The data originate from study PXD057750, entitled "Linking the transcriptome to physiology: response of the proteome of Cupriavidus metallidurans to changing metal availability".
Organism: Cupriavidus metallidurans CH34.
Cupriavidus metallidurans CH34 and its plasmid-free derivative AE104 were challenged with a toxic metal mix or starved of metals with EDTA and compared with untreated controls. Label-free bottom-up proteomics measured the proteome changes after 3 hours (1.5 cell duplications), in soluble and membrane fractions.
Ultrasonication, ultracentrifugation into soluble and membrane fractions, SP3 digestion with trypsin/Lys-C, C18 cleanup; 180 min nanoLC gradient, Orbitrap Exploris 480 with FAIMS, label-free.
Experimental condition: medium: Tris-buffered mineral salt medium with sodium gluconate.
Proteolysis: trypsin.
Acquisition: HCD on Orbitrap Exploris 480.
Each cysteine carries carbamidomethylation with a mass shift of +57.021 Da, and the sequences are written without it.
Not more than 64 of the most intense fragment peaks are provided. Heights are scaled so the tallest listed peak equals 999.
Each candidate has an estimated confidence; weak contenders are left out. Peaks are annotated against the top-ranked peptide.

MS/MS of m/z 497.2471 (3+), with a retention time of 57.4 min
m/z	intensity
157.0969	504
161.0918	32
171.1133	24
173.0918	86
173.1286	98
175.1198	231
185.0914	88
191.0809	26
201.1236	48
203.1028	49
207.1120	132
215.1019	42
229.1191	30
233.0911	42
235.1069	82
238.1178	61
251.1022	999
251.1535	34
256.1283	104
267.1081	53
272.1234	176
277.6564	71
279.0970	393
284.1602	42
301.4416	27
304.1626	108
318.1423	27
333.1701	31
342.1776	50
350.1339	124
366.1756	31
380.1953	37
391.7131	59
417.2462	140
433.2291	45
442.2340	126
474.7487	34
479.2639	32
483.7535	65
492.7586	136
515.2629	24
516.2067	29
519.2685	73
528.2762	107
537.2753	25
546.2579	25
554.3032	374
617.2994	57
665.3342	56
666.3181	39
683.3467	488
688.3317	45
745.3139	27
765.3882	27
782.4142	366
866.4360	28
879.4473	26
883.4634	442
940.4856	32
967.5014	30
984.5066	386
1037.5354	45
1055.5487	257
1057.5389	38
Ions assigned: [(157.0969, "b2"), (173.0918, "internal AT"), (173.1286, "internal TV-CO"), (175.1198, "y1"), (185.0914, "internal TT-H2O"), (201.1236, "internal TV"), (203.1028, "internal TT"), (207.1120, "internal YA-CO"), (215.1019, "internal VD"), (229.1191, "internal VE"), (235.1069, "internal YA"), (251.1022, "internal DY-CO"), (267.1081, "internal EH"), (272.1234, "b3"), (277.6564, "y4++"), (279.0970, "internal DY"), (304.1626, "y2"), (333.1701, "y5-H2O++"), (342.1776, "y5++"), (350.1339, "internal DYA"), (366.1756, "internal VEH"), (380.1953, "internal EHI"), (391.7131, "y6++"), (417.2462, "y3"), (433.2291, "y7-H2O++"), (442.2340, "y7++"), (479.2639, "internal VEHI"), (483.7535, "y8-H2O++"), (492.7586, "y8++"), (519.2685, "y9-H2O++"), (528.2762, "y9++"), (537.2753, "y4-NH3"), (554.3032, "y4"), (665.3342, "y5-H2O"), (666.3181, "y5-NH3"), (683.3467, "y5"), (765.3882, "y6-NH3"), (782.4142, "y6"), (866.4360, "y7-NH3"), (883.4634, "y7"), (984.5066, "y8"), (1037.5354, "y9-H2O"), (1055.5487, "y9")]
Peptide call: GVDYATTVEHIER
Posterior probability: 99%
Mods: none
Formula: C64H100N18O23
Bonds covered: 11 of 12
Neutral mass: 1488.719 Da
Order not fixed by the main ion series: G1-V2